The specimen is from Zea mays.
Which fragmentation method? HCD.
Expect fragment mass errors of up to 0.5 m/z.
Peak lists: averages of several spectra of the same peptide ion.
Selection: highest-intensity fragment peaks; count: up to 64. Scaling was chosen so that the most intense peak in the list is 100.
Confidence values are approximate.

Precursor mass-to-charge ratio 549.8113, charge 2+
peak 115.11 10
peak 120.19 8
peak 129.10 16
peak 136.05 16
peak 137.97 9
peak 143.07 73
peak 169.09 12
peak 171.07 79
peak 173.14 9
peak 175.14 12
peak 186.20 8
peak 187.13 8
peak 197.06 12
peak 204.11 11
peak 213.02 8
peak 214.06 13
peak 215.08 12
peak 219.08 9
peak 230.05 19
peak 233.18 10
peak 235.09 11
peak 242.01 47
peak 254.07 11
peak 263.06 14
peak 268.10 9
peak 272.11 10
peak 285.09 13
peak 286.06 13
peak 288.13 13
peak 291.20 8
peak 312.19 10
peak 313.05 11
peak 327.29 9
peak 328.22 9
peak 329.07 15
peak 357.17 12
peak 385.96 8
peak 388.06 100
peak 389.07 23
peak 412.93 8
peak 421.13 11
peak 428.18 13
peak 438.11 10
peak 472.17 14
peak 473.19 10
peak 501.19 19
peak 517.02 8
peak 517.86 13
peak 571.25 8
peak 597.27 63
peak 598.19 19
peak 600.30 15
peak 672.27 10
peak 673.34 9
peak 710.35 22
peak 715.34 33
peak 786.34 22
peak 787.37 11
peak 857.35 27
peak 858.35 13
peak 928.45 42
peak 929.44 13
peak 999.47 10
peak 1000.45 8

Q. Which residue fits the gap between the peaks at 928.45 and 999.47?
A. It works out to 71.02, which fits alanine (A) (residue mass 71.04).

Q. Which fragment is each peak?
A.
204.11: y2
291.20: y3
388.06: y4
501.19: y5
600.30: y6
715.34: y7
786.34: y8
857.35: y9
928.45: y10
999.47: y11
171.07: b2
242.01: b3
313.05: b4
129.10: y1-H2O
143.07: a2
214.06: a3
285.09: a4
389.07: y4 iso1
787.37: y8 iso1
858.35: y9 iso1
929.44: y10 iso1
1000.45: y11 iso1

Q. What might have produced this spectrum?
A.
1. VAAAADVLPSGK [99%]

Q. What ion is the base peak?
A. The ion y4 gives the peak at m/z 388.06; it corresponds to the last 4 residues (PSGK), charge 1+.

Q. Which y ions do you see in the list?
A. y2, y3, y4, y5, y6, y7, y8, y9, y10 and y11.